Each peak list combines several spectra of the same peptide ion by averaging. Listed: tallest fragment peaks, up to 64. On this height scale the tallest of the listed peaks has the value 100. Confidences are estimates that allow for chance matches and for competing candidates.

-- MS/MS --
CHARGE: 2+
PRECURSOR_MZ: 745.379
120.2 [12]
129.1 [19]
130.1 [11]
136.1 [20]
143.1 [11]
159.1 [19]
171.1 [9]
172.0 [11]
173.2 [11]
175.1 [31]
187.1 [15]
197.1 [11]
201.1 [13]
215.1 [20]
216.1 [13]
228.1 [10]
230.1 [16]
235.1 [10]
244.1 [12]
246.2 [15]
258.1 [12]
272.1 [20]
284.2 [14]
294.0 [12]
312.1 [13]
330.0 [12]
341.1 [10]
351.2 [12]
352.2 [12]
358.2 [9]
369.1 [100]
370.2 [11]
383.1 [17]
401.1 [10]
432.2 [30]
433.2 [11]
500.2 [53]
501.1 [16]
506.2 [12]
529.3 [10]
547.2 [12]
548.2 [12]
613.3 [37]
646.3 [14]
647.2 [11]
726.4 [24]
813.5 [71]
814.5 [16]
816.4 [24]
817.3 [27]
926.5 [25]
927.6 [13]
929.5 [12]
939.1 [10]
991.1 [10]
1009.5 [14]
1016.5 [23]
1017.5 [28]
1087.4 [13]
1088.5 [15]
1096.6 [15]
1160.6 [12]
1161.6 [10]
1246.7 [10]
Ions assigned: 175.1 = y1 | 272.1 = y2 | 369.1 = y3 | 500.2 = y4 | 613.3 = y5 | 726.4 = y6 | 813.5 = y7 | 926.5 = y8 | 1160.6 = y10 | 172.0 = b2 | 330.0 = b4 | 351.2 = y3-18 | 352.2 = y3-17 | 312.1 = b4-18 | 547.2 = b6-17 | 201.1 = a3 | 370.2 = y3 iso1 | 501.1 = y4 iso1 | 814.5 = y7 iso1 | 927.6 = y8 iso1 | 1161.6 = y10 iso1
Leading candidate: GNGTSM[Oxidation]ISLIMPPR - very high
PTMs: oxidation on M6
Backbone bonds with an ion: 10 of 13
Residues the ladder does not order: G1-N2, G3-T4, S5-M6

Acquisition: Material from Zea mays was analysed. Fragmentation used: HCD. Low-resolution MS/MS; allow 0.5 m/z on fragment masses.